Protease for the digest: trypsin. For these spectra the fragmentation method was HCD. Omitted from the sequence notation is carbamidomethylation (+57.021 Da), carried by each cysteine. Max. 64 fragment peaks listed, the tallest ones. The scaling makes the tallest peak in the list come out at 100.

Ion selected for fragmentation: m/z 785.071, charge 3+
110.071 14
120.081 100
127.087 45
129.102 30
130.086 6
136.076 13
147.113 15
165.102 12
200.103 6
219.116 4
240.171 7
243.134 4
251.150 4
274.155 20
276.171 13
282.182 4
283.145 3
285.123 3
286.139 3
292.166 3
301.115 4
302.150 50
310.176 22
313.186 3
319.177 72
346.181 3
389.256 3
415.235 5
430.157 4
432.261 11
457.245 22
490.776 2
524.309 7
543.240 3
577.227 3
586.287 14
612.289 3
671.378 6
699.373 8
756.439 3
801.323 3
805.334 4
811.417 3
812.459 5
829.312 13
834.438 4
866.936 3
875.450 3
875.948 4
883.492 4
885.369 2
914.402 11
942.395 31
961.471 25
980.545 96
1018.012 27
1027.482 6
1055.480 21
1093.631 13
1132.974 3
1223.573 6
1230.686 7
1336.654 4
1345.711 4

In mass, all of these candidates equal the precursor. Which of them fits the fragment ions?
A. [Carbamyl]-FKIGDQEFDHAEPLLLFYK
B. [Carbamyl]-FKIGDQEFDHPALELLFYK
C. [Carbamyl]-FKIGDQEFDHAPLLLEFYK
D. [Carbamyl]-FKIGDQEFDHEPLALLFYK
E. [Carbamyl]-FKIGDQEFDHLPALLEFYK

E. Tally of matched b and y ions: 12 for A, 13 for B, 15 for C, 12 for D and 18 for E.

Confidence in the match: 95%
Ions assigned:
120.08	Imm-F
980.55	y8
319.18	b2
302.15	b2-NH3
129.10	y1-H2O
1018.01	y17 2+
961.47	y16 2+
310.18	y2
457.25	y3
147.11	y1
586.29	y4
110.07	Imm-H
1093.63	y9
136.08	Imm-Y
432.26	b3
699.37	y5
1230.69	y10
524.31	int(PALLE)
130.09	y1-NH3
671.38	int(PALLEF)
415.24	b3-NH3
812.46	y6
1345.71	y11
883.49	y7
301.12	int(GDQ)
243.13	int(LE)
282.18	int(LPA)
875.95	b15-NH3 2+
251.15	int(HL)
430.16	int(GDQE)
292.17	y2-H2O
875.45	y14 2+
811.42	y13 2+
866.94	y14-NH3 2+
286.14	int(IGD)
490.78	y8 2+